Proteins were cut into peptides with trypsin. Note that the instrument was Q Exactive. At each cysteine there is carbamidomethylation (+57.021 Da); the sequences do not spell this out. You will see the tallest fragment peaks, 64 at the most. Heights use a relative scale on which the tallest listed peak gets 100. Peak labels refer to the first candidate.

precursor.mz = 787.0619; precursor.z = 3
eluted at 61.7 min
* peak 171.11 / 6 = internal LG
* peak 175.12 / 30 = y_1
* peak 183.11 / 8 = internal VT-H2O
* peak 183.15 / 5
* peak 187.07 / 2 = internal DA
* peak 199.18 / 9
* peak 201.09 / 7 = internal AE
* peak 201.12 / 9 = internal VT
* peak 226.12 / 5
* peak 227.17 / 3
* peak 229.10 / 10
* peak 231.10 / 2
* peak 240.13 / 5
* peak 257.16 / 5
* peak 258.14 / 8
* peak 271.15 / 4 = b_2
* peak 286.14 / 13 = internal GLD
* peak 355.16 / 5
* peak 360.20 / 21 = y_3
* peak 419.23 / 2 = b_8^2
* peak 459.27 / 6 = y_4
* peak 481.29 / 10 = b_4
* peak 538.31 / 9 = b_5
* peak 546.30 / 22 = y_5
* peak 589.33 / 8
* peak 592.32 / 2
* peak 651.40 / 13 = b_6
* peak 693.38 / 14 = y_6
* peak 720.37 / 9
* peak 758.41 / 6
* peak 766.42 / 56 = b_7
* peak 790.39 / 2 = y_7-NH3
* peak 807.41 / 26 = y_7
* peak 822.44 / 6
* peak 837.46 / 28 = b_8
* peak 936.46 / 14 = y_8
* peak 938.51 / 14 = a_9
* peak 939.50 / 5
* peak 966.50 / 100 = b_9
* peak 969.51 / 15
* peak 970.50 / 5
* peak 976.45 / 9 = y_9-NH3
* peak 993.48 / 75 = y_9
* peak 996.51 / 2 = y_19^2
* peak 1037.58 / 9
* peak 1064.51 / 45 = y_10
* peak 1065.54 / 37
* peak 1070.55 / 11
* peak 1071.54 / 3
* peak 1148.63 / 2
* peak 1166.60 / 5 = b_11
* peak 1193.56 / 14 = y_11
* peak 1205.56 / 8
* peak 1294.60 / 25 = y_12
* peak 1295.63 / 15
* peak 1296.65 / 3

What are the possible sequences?
RNPLGLDAEVTEAGENFSVGQR
Confidence: 99%

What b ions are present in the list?
b2, b4, b5, b6, b7, b8, b9 and b11.

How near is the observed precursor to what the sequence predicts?
Theoretical m/z = 787.0594, thus error = +3.2 ppm.

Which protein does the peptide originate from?
ABC transporter C family member 1 (ABCC1, Q9C8G9), residues 1358 to 1379; it is shared, with other genes numbering 1.

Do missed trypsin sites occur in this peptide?
1; cleavage was missed after R1.